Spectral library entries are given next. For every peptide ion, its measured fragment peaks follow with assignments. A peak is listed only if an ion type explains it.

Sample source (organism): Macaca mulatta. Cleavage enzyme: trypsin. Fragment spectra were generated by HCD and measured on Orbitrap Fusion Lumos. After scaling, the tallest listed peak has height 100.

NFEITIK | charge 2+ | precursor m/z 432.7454
102.055 8 immonium E
120.081 69 immonium F
129.102 39 y1-18
130.086 34 y1-17
147.113 80 y1
187.145 12 IT-28 internal
197.129 5 IT-18 internal
215.140 16 IT internal
234.124 100 a2
242.187 9 y2-18
245.093 28 b2-17
249.123 10 FE-28 internal
260.198 43 y2
262.120 15 b2
277.119 12 FE internal
326.173 21 EIT-18 internal
344.182 21 EIT internal
361.246 72 y3
374.138 5 b3-17
375.724 5 y6(2+)
391.161 7 b3
456.324 6 y4-18
474.330 89 y4
491.250 6 FEIT internal
585.363 39 y5-18
603.374 94 y5
750.438 25 y6
How sure: confident

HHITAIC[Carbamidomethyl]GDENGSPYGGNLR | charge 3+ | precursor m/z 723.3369
175.119 6 y1
275.125 16 b2
333.086 11 C[Carbamidomethyl]GD internal
388.210 7 b3
388.708 17 y7(2+)
459.273 5 y4
516.288 24 y5
560.296 14 b5
653.279 8 b12(2+)
673.381 26 b6
679.355 15 y6
776.407 100 y7
863.434 9 y8
920.465 12 y9
1005.472 6 b9
1034.501 11 y10
How sure: confident

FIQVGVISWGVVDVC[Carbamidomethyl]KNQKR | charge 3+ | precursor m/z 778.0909
159.091 10 immonium W
175.119 45 y1
233.165 100 a2
261.160 30 b2
389.219 57 b3
651.852 19 y11(2+)
652.350 20 y11(2+) 13C
744.891 14 y12(2+)
745.391 17 y12(2+) 13C
788.407 54 y13(2+)
833.442 25 y6
844.951 41 y14(2+)
922.993 91 y16(2+)
932.515 29 y7
972.522 40 y17(2+)
973.030 54 y17(2+) 13C
1028.040 26 y18-17(2+)
1029.528 19 y8-18
1036.552 27 y18(2+)
1037.060 38 y18(2+) 13C
1047.548 35 y8
1146.608 51 y9
1245.671 14 y10
1302.689 56 y11
1575.817 27 y13
How sure: confident

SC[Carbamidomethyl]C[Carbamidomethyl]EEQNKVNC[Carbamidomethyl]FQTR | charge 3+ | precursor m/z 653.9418
175.119 13 y1
220.075 18 a2
230.060 6 b2-18
243.145 5 NK internal
248.070 44 b2
262.086 6 C[Carbamidomethyl]E-28 internal
276.166 8 y2
290.081 11 C[Carbamidomethyl]E internal
321.068 3 C[Carbamidomethyl]C[Carbamidomethyl] internal
404.226 11 y3
408.102 8 b3
419.125 10 C[Carbamidomethyl]EE internal
526.772 7 y8(2+)
537.148 5 b4
547.180 4 C[Carbamidomethyl]EEQ internal
551.295 19 y4
571.585 3 y13(3+)
575.279 3 y9-17(2+)
583.792 9 y9(2+)
624.929 8 y14(3+)
638.814 7 y10-18(2+)
639.310 16 y10-17(2+)
647.819 8 y10(2+)
703.335 13 y11-18(2+)
711.326 26 y5
712.338 29 y11(2+)
767.859 11 y12-18(2+)
768.353 17 y12-17(2+)
776.862 31 y12(2+)
808.343 5 y6-17
825.367 85 y6
847.871 6 y13-18(2+)
848.365 28 y13-17(2+)
856.877 100 y13(2+)
924.435 43 y7
1052.530 13 y8
1166.571 12 y9
1294.624 5 y10
How sure: confident

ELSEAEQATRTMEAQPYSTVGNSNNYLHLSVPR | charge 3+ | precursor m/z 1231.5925
175.119 8 y1
215.139 19 a2
217.083 4 SE internal
233.128 18 PY-28 internal
243.134 6 b2
255.144 5 y2-17
261.089 4 ME internal
261.124 10 PY internal
272.172 52 y2
288.119 6 SEA internal
348.155 14 PYS internal
354.714 8 y6(2+)
371.241 17 y3
441.196 6 b4-18
449.202 5 PYST internal
458.273 42 y4
459.212 4 b4
512.245 4 b5-18
530.254 11 b5
548.271 6 PYSTV internal
571.357 41 y5
659.296 5 b6
708.417 42 y6
735.880 12 y13(2+)
738.844 7 b13(2+)
774.353 9 b14(2+)
785.404 6 y14(2+)
821.500 20 y7
835.933 8 y15(2+)
838.391 4 b15(2+)
879.448 7 y16(2+)
879.954 9 y16(2+) 13C
984.565 10 y8
1000.492 5 y18-18(2+)
1000.995 9 y18-17(2+)
1009.510 24 y18(2+)
1010.011 46 y18(2+) 13C
1098.594 11 y9
1115.538 9 b10
1199.553 9 b11-17
1212.634 18 y10
1216.582 8 b11
1225.914 13 precursor-17(3+)
1299.678 21 y11
1319.630 6 a12
1347.625 13 b12
1367.662 6 y24(2+)
1396.678 6 y12-17
1413.715 19 y12
1448.680 9 a13
1453.719 15 y26(2+)
1470.745 91 y13
1476.656 19 b13
1547.703 27 b14
1569.813 23 y14
1647.764 17 a15
1657.748 11 b15-18
1670.861 16 y15
1675.756 100 b15
1757.882 16 y16
How sure: confident

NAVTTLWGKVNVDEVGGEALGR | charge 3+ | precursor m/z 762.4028
158.092 25 a2
159.092 10 immonium W
173.128 9 VT-28 internal
175.119 5 y1
186.087 27 b2
186.123 6 GK internal
201.123 9 VT internal
214.118 3 VN internal
232.141 10 y2
245.077 3 DE internal
267.146 4 b3-18
268.129 6 b3-17
285.156 43 b3
300.169 3 LW internal
345.222 4 y3
368.187 3 b4-18
372.205 5 WGK internal
386.204 9 b4
416.263 12 y4
469.239 7 b5-18
471.273 4 WGKV internal
502.269 3 TTLW internal
545.306 5 y5
582.324 9 b6-18
583.311 6 b6-17
600.338 7 b6
602.328 20 y6
659.349 100 y7
721.881 5 y14(2+)
750.393 13 y15(2+)
758.417 27 y8
768.410 7 b7-18
843.437 26 b8
887.461 18 y9
899.971 6 y17(2+)
900.480 13 y17(2+) 13C
950.502 10 y18(2+)
962.489 10 b19-17(2+)
992.520 6 y19-17(2+)
1001.025 30 y19(2+)
1002.492 46 y10
1050.553 11 y20(2+)
1070.600 4 b10
1101.552 12 y11
1184.637 6 b11
1215.600 29 y12
1314.669 19 y13
1499.770 11 y15
1527.777 5 b14
How sure: confident